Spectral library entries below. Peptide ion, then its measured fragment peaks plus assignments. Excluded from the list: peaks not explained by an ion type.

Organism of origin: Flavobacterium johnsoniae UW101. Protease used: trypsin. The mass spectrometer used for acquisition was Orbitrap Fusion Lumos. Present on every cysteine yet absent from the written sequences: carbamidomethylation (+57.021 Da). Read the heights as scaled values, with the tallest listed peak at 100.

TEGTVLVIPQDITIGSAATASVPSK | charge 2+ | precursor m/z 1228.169
#1 [185.164,12%] internal-VL-CO
#2 [201.123,9%] internal-TV
#3 [213.160,16%] internal-VL
#4 [231.097,15%] b2
#5 [234.144,11%] y2
#6 [288.119,13%] b3
#7 [312.229,12%] internal-VLV
#8 [331.198,61%] y3
#9 [341.146,23%] internal-PQD
#10 [371.156,29%] b4-H2O
#11 [454.230,18%] internal-IPQD
#12 [470.225,40%] b5-H2O
#13 [488.236,11%] b5
#14 [583.310,55%] b6-H2O
#15 [601.320,22%] b6
#16 [682.378,36%] b7-H2O
#17 [700.386,17%] b7
#18 [760.425,12%] y8
#19 [795.462,14%] b8-H2O
#20 [975.512,36%] y11
#21 [1189.644,14%] y13
#22 [1642.863,78%] y17
#23 [1643.868,100%] y17 M+1
#24 [1755.943,20%] y18
Confidence in the match: almost certain, 99%

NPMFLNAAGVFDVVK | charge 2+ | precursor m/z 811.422
#1 [147.112,28%] y1
#2 [184.107,24%] a2
#3 [195.076,34%] b2-NH3
#4 [201.105,23%] internal-PM-CO
#5 [212.102,85%] b2
#6 [228.134,13%] internal-LN
#7 [229.100,37%] internal-PM
#8 [246.181,37%] y2
#9 [251.120,21%] internal-MF-CO
#10 [263.102,11%] internal-FD
#11 [279.115,10%] internal-MF
#12 [299.171,14%] internal-LNA
#13 [314.145,10%] internal-NAAG
#14 [325.132,27%] b3-H2O
#15 [326.116,97%] b3-NH3
#16 [343.143,100%] b3
#17 [345.249,20%] y3
#18 [362.170,19%] internal-VFD
#19 [375.202,14%] internal-FLN
#20 [376.168,36%] internal-PMF
#21 [419.192,12%] internal-GVFD
#22 [460.276,28%] y4
#23 [462.216,8%] a4
#24 [473.185,26%] b4-NH3
#25 [489.253,11%] internal-PMFL
#26 [490.212,29%] b4
#27 [586.269,19%] b5-NH3
#28 [603.293,11%] b5
#29 [607.344,48%] y5
#30 [706.415,11%] y6
#31 [763.432,56%] y7
#32 [834.471,61%] y8
#33 [905.508,40%] y9
#34 [1019.550,78%] y10
#35 [1132.634,60%] y11
#36 [1279.703,50%] y12
Confidence in the match: almost certain, 99%

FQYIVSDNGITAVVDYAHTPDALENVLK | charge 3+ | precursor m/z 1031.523
#1 [249.160,16%] internal-YI-CO
#2 [259.108,16%] b2-NH3
#3 [260.197,9%] y2
#4 [272.160,4%] internal-GIT
#5 [276.134,100%] b2
#6 [277.155,13%] internal-YI
#7 [285.155,4%] internal-NGI
#8 [287.098,4%] internal-DNG
#9 [292.130,5%] internal-QY
#10 [359.265,4%] y3
#11 [374.131,8%] internal-SDNG
#12 [405.213,4%] internal-QYI
#13 [422.172,4%] b3-NH3
#14 [439.198,45%] b3
#15 [473.309,7%] y4
#16 [524.288,6%] a4
#17 [552.284,4%] b4
#18 [602.352,5%] y5
#19 [640.296,5%] internal-PDALEN
#20 [715.436,3%] y6
#21 [786.473,11%] y7
#22 [978.501,4%] y18++
#23 [998.553,32%] y9
#24 [1099.599,15%] y10
#25 [1218.646,4%] y11-H2O
#26 [1221.613,3%] y23++
#27 [1236.658,14%] y11
#28 [1307.693,9%] y12
#29 [1470.758,10%] y13
#30 [1568.771,3%] y14-NH3
#31 [1585.788,10%] y14
#32 [1684.857,15%] y15
#33 [1783.927,5%] y16
#34 [1854.959,3%] y17
#35 [1956.000,3%] y18
Confidence in the match: almost certain, 99%

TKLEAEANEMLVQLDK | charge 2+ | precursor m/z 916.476
#1 [147.113,90%] y1
#2 [230.150,93%] b2
#3 [262.140,100%] y2
#4 [341.221,45%] internal-LVQ
#5 [343.234,68%] b3
#6 [375.225,65%] y3
#7 [503.284,82%] y4
#8 [602.353,62%] y5
#9 [1160.602,85%] y10
#10 [1360.682,83%] y12
#11 [1489.731,54%] y13
Confidence in the match: almost certain, 99%

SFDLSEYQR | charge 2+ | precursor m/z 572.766
#1 [120.080,49%] immonium F
#2 [207.113,100%] a2
#3 [263.104,28%] internal-FD
#4 [350.135,40%] b3
#5 [466.238,27%] y3
#6 [682.313,70%] y5
#7 [795.398,54%] y6
#8 [910.428,87%] y7
Confidence in the match: almost certain, 99%